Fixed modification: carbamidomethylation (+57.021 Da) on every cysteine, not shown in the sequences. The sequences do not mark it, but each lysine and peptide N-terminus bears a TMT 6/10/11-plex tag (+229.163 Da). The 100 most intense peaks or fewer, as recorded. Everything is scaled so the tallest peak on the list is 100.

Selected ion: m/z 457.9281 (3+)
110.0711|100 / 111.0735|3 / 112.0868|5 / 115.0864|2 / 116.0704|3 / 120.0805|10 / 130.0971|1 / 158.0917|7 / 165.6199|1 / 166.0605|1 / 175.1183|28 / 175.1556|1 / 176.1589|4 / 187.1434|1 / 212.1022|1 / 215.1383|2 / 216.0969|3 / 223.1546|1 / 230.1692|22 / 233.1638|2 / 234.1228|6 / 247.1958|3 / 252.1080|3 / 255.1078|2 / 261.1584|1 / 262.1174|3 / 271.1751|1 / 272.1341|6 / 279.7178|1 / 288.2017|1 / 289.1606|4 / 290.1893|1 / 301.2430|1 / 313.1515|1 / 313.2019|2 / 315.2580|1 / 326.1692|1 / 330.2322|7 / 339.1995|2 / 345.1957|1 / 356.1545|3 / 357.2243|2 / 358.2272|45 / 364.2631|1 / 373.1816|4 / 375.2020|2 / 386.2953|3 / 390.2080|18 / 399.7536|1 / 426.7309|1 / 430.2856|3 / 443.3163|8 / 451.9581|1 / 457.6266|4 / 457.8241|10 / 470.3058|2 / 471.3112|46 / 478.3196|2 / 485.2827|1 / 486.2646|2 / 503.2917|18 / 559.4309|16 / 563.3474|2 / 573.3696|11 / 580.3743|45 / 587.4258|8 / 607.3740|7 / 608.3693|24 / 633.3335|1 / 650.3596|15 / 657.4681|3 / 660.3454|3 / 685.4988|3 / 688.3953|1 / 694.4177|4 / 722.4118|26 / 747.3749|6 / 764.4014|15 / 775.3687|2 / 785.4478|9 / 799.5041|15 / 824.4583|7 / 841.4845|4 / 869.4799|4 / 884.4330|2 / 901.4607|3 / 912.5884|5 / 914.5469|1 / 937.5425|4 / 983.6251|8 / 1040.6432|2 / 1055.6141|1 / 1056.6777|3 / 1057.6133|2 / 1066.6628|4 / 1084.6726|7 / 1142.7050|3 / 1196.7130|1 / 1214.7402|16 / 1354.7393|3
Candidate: QLHNFLTNR
Conf.: high, 99%
Modifications: only the fixed ones; Elemental formula: C58[13C]4H99N18[15N]O16; Calculated monoisotopic mass: 1370.7622 Da; Mass error: +0.2 ppm; Matched intensity: 70%; Cleavages seen: 8 of 8; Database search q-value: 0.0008; From protein: Large ribosomal subunit protein mL44 (NEMVEDRAFT_v1g245670, A7SJH8); Position in protein: 161-169
Fragment matches: {"110.0711": "Imm-H", "111.0735": "Imm-H isotope", "112.0868": "Imm-R-NH3", "120.0805": "Imm-F", "158.0917": "y1-NH3", "175.1183": "y1", "187.1434": "int(LT-CO)", "215.1383": "int(LT)", "216.0969": "int(TN)", "230.1692": "intact tag", "233.1638": "int(FL-CO)", "234.1228": "int(NF-CO)", "252.1080": "int(HN)", "261.1584": "int(FL)", "262.1174": "int(NF)", "272.1341": "y2-NH3", "289.1606": "y2", "330.2322": "a1", "358.2272": "b1", "373.1816": "y3-NH3", "375.2020": "int(NFL)", "390.2080": "y3", "426.7309": "b5-NH3++", "443.3163": "a2", "471.3112": "b2", "485.2827": "y4-H2O", "486.2646": "y4-NH3", "503.2917": "y4", "580.3743": "a3", "608.3693": "b3", "633.3335": "y5-NH3", "650.3596": "y5", "694.4177": "a4", "722.4118": "b4", "747.3749": "y6-NH3", "764.4014": "y6", "841.4845": "a5", "869.4799": "b5", "884.4330": "y7-NH3", "901.4607": "y7"}

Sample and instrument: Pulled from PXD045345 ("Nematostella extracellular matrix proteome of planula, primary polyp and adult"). Species: Nematostella vectensis. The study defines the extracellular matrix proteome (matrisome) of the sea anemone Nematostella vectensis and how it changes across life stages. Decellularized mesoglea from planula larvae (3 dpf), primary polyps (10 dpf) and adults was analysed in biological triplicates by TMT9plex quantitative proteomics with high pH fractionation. Experimental condition: material: decellularized mesoglea (extracellular matrix). The digesting enzyme was trypsin. Spectrometer: Q Exactive.